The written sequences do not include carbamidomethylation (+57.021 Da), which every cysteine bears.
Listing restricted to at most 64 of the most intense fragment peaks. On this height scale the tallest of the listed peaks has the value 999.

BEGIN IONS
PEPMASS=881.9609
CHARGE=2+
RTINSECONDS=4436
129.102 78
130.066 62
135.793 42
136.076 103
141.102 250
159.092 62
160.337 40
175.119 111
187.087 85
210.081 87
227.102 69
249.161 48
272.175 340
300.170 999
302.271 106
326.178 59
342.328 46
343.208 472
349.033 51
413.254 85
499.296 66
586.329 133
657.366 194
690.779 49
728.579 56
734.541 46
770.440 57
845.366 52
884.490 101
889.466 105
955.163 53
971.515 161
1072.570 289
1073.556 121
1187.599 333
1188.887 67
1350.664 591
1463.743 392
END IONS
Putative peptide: LWIYS(fo)TSNLASGVPAR [90%]
PTMs: formylation on S5; Elemental formula: C80H123N21O24; Observed mass: 1761.907 Da
Marked peaks: 175.12 [y1+]; 343.21 [y3+]; 499.30 [y5+]; 586.33 [y6+]; 657.37 [y7+]; 884.49 [y9+]; 971.52 [y10+]; 1072.57 [y11+]; 1187.60 [y12+]; 1350.66 [y13+]; 1463.74 [y14+]; 300.17 [b2+]; 413.25 [b3+]; 326.18 [y3-NH3+]; 272.18 [a2+]; 136.08 [imm(Y)]; 159.09 [imm(W)]

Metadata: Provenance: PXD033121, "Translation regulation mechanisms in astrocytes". The sample derives from Mus musculus. Brain homogenate TRAP with anti-GFP magnetic beads after bead and IgG pre-clearing, KCl washes, Laemmli elution, SDS-PAGE single gel slice, in-gel trypsin/Lys-C digestion, label-free LC-MS/MS on Q Exactive HF-X. Protease: trypsin. Fragmentation technique: HCD.